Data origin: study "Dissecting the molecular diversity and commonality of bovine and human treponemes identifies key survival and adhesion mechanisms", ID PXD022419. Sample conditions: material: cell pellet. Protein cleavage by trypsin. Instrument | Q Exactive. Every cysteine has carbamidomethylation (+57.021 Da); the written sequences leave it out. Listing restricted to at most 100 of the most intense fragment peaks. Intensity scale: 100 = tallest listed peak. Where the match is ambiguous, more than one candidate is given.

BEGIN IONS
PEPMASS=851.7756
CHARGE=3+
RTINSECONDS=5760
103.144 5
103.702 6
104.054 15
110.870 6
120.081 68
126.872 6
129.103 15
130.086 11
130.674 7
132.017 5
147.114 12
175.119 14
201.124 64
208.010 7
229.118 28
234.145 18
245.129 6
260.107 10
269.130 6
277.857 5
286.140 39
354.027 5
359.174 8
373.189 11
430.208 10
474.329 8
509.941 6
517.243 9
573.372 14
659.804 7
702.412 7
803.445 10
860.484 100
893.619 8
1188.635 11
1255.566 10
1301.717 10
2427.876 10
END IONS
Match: DLGATMSPFNAFLTNLGTETLALR
Match confidence: 0.90
Other possibilities: none
Molecular formula: C113H181N29O36S; Monoisotopic mass: 2552.2945 Da; Intensity explained: 62%; Bond coverage: 6 of 23; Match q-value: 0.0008; Protein: Cys/Met metabolism PLP-dependent enzyme (Modular protein) (FUT82_05550, A0A0B7GZS7); Location: 270-293; Residues whose order the peaks leave open: D1-L2, A4-L16, G17-T18, T20-L23
Peak labels:
104.05	M immonium
120.08	F immonium
175.12	y1
201.12	a2
229.12	b2
245.13	internal PF
286.14	b3
359.17	internal PFN
430.21	internal PFNA
573.37	y5
702.41	y6
860.48	y8